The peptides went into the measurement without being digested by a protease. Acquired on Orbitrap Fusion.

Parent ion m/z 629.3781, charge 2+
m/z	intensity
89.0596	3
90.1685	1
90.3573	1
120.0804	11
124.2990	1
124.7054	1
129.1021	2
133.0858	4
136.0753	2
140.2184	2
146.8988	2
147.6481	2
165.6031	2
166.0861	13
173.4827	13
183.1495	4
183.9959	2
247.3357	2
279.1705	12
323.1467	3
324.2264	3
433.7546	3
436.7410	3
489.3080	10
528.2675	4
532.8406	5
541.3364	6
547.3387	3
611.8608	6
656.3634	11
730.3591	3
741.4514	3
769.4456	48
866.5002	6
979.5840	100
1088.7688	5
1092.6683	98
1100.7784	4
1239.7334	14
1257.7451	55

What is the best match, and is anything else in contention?
1. KLVAEDIPLLF, probability 99%

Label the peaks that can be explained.
120.0804	imm. F
166.0861	y1
279.1705	y2
324.2264	b3-NH3
433.7546	b8++
489.3080	y4
541.3364	b5
656.3634	b6
741.4514	a7
769.4456	b7
866.5002	b8
979.5840	b9
1092.6683	b10
1257.7451	parent

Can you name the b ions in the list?
b5, b6, b7, b8, b9 and b10.